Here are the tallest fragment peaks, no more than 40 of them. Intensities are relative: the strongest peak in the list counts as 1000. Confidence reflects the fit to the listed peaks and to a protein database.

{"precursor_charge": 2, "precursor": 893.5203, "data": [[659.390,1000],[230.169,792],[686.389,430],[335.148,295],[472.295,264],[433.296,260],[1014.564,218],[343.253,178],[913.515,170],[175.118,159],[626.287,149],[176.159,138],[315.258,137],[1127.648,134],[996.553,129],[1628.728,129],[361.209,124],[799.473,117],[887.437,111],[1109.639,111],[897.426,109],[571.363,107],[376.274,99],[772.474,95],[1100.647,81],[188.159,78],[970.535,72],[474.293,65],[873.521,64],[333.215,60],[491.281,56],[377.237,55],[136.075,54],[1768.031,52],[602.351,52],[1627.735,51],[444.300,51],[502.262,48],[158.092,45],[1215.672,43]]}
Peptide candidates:
1) (+229.16)-IEVDLNTIPEGK(+229.16) - 0.99
Theoretical neutral mass: 1785.0290 Da
Bonds covered: 10 of 11
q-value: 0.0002
Source protein: Cytochrome b-c1 complex subunit Rieske, mitochondrial (NEMVEDRAFT_v1g212662, A7SI73)
Residues the ladder does not order: P9-E10
Interpreted peaks:
mz,ion
230.169,tag ion
315.258,a1
343.253,b1
376.274,y1
433.296,y2
444.300,a2
472.295,b2
571.363,b3
659.390,y4
686.389,b4
772.474,y5
799.473,b5
873.521,y6
913.515,b6
970.535,y7-NH3
996.553,b7-H2O
1014.564,b7
1100.647,y8
1109.639,b8-H2O
1127.648,b8
1215.672,y9

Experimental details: Taxon: Nematostella vectensis. Recorded for this sample: material: decellularized mesoglea (extracellular matrix). The proteins were cleaved with trypsin. For these measurements the instrument was Q Exactive.